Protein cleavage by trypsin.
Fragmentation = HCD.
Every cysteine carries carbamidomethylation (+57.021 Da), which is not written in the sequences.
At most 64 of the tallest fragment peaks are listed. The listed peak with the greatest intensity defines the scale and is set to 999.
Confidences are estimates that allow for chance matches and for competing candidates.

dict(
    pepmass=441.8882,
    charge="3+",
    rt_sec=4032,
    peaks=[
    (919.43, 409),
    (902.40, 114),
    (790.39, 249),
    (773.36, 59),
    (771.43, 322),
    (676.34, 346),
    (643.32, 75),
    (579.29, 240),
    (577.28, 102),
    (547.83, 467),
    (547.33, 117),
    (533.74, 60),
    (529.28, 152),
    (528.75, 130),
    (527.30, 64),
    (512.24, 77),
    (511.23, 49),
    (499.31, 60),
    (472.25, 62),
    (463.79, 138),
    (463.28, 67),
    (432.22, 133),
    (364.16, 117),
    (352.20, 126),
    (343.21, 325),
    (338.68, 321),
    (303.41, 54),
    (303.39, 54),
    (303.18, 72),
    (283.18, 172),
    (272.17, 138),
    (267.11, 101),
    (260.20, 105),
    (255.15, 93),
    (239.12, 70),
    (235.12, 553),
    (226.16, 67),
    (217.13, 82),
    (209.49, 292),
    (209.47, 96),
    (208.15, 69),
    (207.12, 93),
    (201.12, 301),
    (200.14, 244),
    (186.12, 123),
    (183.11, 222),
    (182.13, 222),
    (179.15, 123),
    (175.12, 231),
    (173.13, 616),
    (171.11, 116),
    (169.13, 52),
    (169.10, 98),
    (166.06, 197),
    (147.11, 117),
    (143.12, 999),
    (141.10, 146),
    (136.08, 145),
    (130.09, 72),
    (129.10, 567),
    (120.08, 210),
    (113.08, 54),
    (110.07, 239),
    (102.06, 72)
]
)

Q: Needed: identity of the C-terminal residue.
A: The residue is arginine (R).

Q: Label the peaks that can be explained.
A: y1 175.12 | y2 272.17 | y3 343.21 | y4 472.25 | y6 643.32 | y7 790.39 | y8 919.43 | y9^2 528.75 | y10^2 577.28 | b2 171.11 | y2-NH3 255.15 | y7-NH3 773.36 | y8-NH3 902.40 | a2 143.12 | internal PHE 364.16 | internal PHEF 511.23 | Imm-E 102.06 | Imm-H 110.07 | Imm-F 120.08

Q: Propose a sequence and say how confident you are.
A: GIPHEFNGEAPR
Chance of being right: 0.99

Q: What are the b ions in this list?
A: b2.